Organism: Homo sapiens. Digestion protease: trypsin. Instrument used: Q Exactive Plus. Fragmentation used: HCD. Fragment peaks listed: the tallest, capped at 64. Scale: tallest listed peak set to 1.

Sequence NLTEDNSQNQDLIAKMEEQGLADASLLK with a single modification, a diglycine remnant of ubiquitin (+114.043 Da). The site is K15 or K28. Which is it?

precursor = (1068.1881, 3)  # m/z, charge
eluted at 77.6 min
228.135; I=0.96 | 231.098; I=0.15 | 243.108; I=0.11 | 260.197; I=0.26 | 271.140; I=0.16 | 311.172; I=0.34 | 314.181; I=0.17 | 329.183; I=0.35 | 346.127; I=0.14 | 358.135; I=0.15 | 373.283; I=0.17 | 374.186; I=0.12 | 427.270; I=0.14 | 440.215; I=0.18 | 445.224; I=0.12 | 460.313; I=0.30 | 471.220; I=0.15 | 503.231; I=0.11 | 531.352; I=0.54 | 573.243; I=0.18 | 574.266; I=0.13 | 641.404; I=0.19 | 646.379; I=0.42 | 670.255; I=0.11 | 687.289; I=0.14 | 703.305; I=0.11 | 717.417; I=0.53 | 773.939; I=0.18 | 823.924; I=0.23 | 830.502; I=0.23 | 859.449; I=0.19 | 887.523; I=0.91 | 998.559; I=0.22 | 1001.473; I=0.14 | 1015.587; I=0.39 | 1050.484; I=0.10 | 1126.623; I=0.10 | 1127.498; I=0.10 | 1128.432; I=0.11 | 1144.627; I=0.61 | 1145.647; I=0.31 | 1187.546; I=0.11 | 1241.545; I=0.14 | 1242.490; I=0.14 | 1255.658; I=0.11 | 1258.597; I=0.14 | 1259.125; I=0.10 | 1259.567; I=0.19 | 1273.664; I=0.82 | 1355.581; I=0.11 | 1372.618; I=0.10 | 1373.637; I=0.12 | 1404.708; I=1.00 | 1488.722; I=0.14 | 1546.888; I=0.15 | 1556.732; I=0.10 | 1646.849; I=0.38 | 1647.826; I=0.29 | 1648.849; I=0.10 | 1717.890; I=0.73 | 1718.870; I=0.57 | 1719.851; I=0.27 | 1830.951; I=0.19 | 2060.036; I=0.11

Site assignment: K15 (NLTEDNSQNQDLIAK[GG]MEEQGLADASLLK). ion(s): y9 at 887.523, y12 at 1273.664 and y13 at 1404.708 | fits: K15 | does not fit: K28.

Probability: 99%
Fragment matches:
y13 1404.71
b2 228.14
y9 887.52
y12 1273.66
y15 1717.89
y11 1144.63
y5 531.35
y7 717.42
y6 646.38
y10 1015.59
y14 1646.85
b3 329.18
b3-H2O 311.17
y4 460.31
y2 260.20
y14++ 823.92
y8 830.50
y10-NH3 998.56
y15++ 859.45
y16 1830.95
b4-H2O 440.22
AK[GG] internal 314.18
y3 373.28
TE internal 231.10
NQD internal 358.14
NQDL internal 471.22
b6 687.29
b11-NH3 1242.49
TED internal 346.13
IAK[GG] internal 427.27
AK[GG]ME internal 574.27
AK[GG]M internal 445.22
K[GG]M internal 374.19
K[GG]ME internal 503.23
b12-NH3 1355.58
y12-H2O 1255.66
QN internal 243.11
b12 1372.62
b14 1556.73
y11-H2O 1126.62